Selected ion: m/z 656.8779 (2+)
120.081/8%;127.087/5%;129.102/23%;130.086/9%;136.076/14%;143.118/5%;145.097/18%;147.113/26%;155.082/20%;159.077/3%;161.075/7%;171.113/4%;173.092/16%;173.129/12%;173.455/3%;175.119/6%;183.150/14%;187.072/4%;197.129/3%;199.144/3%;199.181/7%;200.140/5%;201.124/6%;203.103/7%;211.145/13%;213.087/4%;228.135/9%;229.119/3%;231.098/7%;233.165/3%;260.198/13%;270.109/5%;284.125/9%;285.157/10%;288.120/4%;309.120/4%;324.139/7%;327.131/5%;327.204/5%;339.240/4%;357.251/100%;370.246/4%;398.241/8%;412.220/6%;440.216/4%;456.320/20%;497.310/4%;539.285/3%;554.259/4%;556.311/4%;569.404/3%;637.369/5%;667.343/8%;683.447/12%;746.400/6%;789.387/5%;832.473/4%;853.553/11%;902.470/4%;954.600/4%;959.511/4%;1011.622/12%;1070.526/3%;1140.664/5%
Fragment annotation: 147.11 -> y1 | 260.20 -> y2 | 357.25 -> y3 | 456.32 -> y4 | 569.40 -> y5 | 683.45 -> y6 | 853.55 -> y8 | 954.60 -> y9 | 1011.62 -> y10 | 1140.66 -> y11 | 173.09 -> b2 | 129.10 -> y1-H2O | 130.09 -> y1-NH3 | 339.24 -> y3-H2O | 497.31 -> y10-H2O^2 | 155.08 -> b2-H2O | 284.13 -> b3-H2O | 145.10 -> a2 | 143.12 -> internal-GI-CO | 159.08 -> internal-GT | 171.11 -> internal-GI | 183.15 -> internal-PL-CO | 187.07 -> internal-EG | 197.13 -> internal-VP | 200.14 -> internal-IN-CO | 203.10 -> internal-TE-CO | 211.15 -> internal-PL | 213.09 -> internal-TE-H2O | 228.14 -> internal-IN | 231.10 -> internal-TE | 270.11 -> internal-TEG-H2O | 285.16 -> internal-GIN | 288.12 -> internal-TEG | 327.20 -> internal-NIV | 398.24 -> internal-GINI
Proposed peptides:
* ATEGTGINIVPLK 99%
PTMs: none
Molecular formula: C58H101N15O19
Calculated monoisotopic mass: 1311.7398 Da
Precursor mass error: +1.1 ppm
Intensity explained: 73%
Backbone bonds with an ion: 10 of 12
Precursor neutral mass: 1311.741 Da
Residues whose order the peaks leave open: A1-T2, G6-I7

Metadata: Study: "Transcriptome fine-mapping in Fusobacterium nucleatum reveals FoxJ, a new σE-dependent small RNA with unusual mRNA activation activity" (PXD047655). The biological material was derived from Fusobacterium nucleatum subsp. nucleatum ATCC 23726. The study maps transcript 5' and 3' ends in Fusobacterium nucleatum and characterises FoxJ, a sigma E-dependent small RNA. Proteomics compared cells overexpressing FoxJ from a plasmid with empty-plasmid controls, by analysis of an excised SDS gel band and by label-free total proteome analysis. The peptides come from proteins digested with trypsin. Mass spectrometer: Orbitrap Fusion. Fragmentation method: HCD.